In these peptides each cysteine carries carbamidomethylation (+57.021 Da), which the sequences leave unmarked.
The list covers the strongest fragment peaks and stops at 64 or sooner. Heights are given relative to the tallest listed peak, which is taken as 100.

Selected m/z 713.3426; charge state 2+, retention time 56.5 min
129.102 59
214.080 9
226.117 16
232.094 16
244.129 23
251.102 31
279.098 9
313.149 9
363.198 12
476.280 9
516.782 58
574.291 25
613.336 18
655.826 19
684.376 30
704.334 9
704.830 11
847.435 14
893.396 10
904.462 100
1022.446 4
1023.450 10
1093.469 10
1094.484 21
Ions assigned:
  363.198 y3
  476.280 y4
  613.336 y5
  684.376 y6
  847.435 y7
  904.462 y8
  516.782 y9^2
  574.291 y10^2
  655.826 y11^2
  279.098 b2
  251.102 a2
  704.334 parent-H2O^2
  704.830 parent-NH3^2
  244.129 int(DK)
Candidate peptides: {"DYDKGYAHISTR": "99%"}
Mods: none | Molecular formula: C62H92N18O21 | Theoretical neutral mass: 1424.6684 Da | Precursor mass error: +1.5 ppm | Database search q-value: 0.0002 | From protein: Sulphite reductase hemoprotein, beta subunit (cysI, Q88KB9) | Taxon: Pseudomonas putida | Residues the ladder does not order: S10-R12

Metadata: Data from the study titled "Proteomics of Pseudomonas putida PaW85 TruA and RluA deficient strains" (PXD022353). Material from Pseudomonas putida KT2440 was analysed. Sample details: strain: PaW85 (KT2440 isogenic); material: whole cells; genotype: wild type; medium: M9 glucose + casamino acids; time: mid-log phase. Cleaved with trypsin. Data acquired on LTQ Orbitrap XL.